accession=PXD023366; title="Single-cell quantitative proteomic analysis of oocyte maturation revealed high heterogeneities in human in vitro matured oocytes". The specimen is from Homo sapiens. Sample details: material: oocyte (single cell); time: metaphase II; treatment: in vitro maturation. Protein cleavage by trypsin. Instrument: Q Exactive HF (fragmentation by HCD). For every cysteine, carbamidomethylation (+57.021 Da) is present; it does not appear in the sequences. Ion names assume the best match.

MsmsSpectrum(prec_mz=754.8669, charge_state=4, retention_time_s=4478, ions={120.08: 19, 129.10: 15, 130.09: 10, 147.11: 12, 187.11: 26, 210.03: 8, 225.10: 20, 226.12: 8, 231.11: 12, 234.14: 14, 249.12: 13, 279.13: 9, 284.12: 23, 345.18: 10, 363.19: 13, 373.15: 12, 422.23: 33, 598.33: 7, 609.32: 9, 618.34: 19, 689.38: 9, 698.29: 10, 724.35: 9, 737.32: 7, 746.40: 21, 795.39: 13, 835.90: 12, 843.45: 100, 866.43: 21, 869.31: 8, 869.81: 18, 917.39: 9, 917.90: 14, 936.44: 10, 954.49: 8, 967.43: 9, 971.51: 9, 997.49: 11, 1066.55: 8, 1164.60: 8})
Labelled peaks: y6 (618.34) | y7 +A (689.38) | y8 +G (746.40) | y9 +P (843.45) | y9^2 (422.23) | y10 +Q (971.51) | b5 (598.33) | b16^2 (917.39) | y10-NH3 (954.49) | y19-H2O^2 (967.43) | a2 (187.11) | internal QP (226.12) | b16^2 M+1 (917.90)
Candidate: DVNLRPEQLGDICVGNVLQPGAGAIMAR + an iron(III) ion in place of three protons (+52.911 Da) (site open) (tentative, 40%) / something else (tentative, 60%)